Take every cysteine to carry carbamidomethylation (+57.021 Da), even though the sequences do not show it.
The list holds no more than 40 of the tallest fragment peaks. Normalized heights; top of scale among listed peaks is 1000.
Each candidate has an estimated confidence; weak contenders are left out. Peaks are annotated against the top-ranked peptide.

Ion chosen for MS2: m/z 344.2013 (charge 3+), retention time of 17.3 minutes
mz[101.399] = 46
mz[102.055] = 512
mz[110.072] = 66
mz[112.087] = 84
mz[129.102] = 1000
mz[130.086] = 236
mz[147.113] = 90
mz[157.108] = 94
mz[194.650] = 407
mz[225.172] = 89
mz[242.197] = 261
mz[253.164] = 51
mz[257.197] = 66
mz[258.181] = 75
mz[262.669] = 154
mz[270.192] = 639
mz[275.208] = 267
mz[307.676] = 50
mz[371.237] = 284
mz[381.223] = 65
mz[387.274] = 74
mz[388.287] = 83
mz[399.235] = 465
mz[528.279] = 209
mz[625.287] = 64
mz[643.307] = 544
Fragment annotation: 147.113 y1 | 275.208 y2 | 388.287 y3 | 194.650 y3 2+ | 270.192 b2 | 399.235 b3 | 528.279 b4 | 643.307 b5 | 129.102 y1-H2O | 130.086 y1-NH3 | 257.197 y2-H2O | 258.181 y2-NH3 | 307.676 y5-H2O 2+ | 253.164 b2-NH3 | 381.223 b3-H2O | 242.197 a2 | 371.237 a3 | 102.055 E immonium | 112.087 R-NH3 immonium
Leading candidate: RLEEDLKK (0.99)
Precursor mass error: +0.2 ppm
Matched intensity: 90%
Backbone bonds with an ion: 6 of 7
Protein's organism: Homo sapiens
Neutral mass: 1029.582 Da

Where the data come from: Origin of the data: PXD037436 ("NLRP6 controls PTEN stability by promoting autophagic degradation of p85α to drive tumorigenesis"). The sample comes from Homo sapiens. Conditions of this sample: treatment: Flag-p85α plasmid transfection; extract: anti-Flag immunoprecipitation, SDS-PAGE in-gel digest. The peptides result from digestion with trypsin. Instrument and fragmentation method: Q Exactive, HCD.